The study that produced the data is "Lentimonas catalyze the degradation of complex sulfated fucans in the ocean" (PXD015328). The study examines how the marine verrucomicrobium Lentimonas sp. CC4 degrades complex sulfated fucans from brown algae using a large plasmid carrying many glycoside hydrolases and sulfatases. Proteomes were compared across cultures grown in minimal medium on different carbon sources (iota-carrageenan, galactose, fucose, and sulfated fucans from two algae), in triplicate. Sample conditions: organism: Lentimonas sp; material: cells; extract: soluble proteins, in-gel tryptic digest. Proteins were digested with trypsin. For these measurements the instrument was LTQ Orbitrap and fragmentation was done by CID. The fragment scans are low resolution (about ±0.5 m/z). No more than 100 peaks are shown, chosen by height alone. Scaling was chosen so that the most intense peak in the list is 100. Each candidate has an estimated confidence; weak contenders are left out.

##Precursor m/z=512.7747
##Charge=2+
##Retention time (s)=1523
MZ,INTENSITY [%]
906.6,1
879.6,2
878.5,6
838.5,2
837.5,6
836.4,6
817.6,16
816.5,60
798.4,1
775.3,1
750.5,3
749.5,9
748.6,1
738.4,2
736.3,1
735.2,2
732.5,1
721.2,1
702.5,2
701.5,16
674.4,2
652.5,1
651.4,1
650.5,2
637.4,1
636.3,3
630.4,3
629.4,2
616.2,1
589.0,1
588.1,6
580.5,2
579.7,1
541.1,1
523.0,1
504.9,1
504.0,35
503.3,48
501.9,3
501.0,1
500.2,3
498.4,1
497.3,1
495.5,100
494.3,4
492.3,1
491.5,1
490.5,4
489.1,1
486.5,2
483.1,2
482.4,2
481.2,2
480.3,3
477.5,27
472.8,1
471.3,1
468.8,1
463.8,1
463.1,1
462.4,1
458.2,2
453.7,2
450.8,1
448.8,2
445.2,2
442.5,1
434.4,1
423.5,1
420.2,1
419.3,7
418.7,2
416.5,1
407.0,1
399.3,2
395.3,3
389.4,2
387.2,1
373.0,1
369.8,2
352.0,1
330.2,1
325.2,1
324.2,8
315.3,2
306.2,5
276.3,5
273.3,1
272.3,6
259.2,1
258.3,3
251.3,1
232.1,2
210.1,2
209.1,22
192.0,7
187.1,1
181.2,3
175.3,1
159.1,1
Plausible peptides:
1. AHDAQLIEK	0.99
PTMs: none | Formula: C44H73N13O15 | Explained intensity: 46% | Backbone bonds with an ion: 7 of 8 | Stretches of unproven order: Q5-L6
Identified fragments: 276.3 = y2+; 389.4 = y3+; 630.4 = y5+; 701.5 = y6+; 816.5 = y7+; 477.5 = y8++; 209.1 = b2+; 324.2 = b3+; 395.3 = b4+; 636.3 = b6+; 749.5 = b7+; 878.5 = b8+; 306.2 = b3-H2O+; 181.2 = a2+; 503.3 = prec-H2O++; 637.4 = b6+ 13C; 702.5 = y6+ 13C; 750.5 = b7+ 13C; 817.6 = y7+ 13C; 879.6 = b8+ 13C